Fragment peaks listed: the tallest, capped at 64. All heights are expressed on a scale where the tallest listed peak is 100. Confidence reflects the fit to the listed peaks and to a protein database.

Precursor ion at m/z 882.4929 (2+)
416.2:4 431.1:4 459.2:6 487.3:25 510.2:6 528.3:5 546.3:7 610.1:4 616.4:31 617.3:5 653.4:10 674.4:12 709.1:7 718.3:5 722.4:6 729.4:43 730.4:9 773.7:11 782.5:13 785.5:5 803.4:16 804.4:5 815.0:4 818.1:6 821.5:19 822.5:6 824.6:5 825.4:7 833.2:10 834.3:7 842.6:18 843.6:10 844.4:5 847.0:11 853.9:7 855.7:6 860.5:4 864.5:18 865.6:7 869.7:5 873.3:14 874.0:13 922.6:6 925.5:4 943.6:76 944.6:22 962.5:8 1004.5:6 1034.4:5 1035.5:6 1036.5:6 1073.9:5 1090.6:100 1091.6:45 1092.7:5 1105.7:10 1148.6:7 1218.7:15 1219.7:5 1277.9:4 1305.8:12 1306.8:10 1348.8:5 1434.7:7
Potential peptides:
1) VTEESKFTIIEALQR, firm, 99%
Mods: none; Elemental formula: C78H130N20O26; Theoretical neutral mass: 1762.9465 Da; Precursor mass error: +14.0 ppm; Intensity explained: 76%; Bonds covered: 12 of 14; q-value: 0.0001; Precursor neutral mass: 1762.971 Da; Residues whose order the peaks leave open: L13-R15
Fragment matches: y3+ = 416.2; y4+ = 487.3; y5+ = 616.4; y6+ = 729.4; y7+ = 842.6; y8+ = 943.6; y9+ = 1090.6; y10+ = 1218.7; y10++ = 610.1; y11+ = 1305.8; y11++ = 653.4; y12+ = 1434.7; y13++ = 782.5; y14++ = 833.2; b4+ = 459.2; b5+ = 546.3; b6+ = 674.4; b7+ = 821.5; b9+ = 1035.5; b10+ = 1148.6; b12+ = 1348.8; y7-H2O+ = 824.6; y7-NH3+ = 825.4; y8-H2O+ = 925.5; y13-H2O++ = 773.7; b5-H2O+ = 528.3; b7-H2O+ = 803.4; prec-H2O++ = 873.3; y5+ 13C = 617.3; y6+ 13C = 730.4; b7+ 13C = 822.5; y7+ 13C = 843.6; y8+ 13C = 944.6; y9+ 13C = 1091.6; y10+ 13C = 1219.7; y11+ 13C = 1306.8

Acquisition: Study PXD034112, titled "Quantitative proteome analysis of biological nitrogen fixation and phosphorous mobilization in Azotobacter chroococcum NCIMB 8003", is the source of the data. Experimental condition: organism: Azotobacter chroococcum; strain: NCIMB 8003; material: cells. Proteolysis: trypsin. Instrument = Orbitrap Fusion; fragmentation = CID. Fragment m/z values are accurate only to about 0.5.